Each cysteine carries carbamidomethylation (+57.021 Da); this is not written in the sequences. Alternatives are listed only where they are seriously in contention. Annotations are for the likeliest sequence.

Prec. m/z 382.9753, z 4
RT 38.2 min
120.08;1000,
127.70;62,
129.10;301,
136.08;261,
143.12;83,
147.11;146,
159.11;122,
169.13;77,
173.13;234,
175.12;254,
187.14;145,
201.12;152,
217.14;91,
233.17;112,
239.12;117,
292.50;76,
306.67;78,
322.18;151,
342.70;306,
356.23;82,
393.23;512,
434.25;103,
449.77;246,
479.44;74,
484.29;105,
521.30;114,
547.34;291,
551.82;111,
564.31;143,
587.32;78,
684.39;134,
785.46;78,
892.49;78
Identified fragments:
175.12: y1+
434.25: y3+
547.34: y4+
684.39: y5+
342.70: y5++
785.46: y6+
393.23: y6++
449.77: y7++
551.82: y9++
587.32: y10++
356.23: b3+
484.29: b5+
239.12: int TH
120.08: immonium F
Best candidate: NKIAGFITHLMKR
Probability: 0.99
Not ruled out: none found
Calculated monoisotopic mass: 1527.8708 Da
Mass error: +0.9 ppm
Matched intensity: 58%
Precursor neutral mass: 1527.872 Da
Residues whose order the peaks leave open: N1-I3, M11-K12

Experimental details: Sample conditions: organism: Turritopsis sp; material: early stolon; treatment: mechanical injury. The digestion used trypsin. Acquisition: HCD on LTQ Orbitrap.